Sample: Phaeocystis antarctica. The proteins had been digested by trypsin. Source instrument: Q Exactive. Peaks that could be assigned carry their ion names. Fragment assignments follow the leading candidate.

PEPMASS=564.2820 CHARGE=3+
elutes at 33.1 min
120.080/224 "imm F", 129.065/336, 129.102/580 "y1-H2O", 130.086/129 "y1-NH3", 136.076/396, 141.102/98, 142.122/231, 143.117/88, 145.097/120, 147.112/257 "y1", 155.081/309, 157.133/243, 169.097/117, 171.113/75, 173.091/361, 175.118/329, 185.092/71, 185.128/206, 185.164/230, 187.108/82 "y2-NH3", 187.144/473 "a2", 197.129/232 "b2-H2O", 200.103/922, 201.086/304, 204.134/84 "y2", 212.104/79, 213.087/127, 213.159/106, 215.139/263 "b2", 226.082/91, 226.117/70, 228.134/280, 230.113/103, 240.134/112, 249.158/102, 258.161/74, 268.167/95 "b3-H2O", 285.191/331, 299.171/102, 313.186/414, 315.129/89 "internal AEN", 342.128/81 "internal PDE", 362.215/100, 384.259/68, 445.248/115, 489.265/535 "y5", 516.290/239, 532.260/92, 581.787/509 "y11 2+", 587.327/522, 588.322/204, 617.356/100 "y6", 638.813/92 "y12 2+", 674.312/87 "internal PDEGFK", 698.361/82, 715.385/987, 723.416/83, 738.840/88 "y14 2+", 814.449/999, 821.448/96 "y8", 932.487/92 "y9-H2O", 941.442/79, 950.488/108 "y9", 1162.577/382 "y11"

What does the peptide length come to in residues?
The peptide is 16 residues long.

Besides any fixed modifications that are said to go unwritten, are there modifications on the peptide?
None to report.

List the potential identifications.
ITAENPDEGFKPTSGK [almost certain, 99%]

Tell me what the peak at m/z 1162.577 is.
The ion y11 accounts for m/z 1162.577: the last 11 residues (PDEGFKPTSGK), charge 1+.

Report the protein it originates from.
Acetyl-CoA carboxylase (PANT1444_LOCUS14218, A0A7S0HNJ0), residues 503 to 518 (shared; other genes: 1).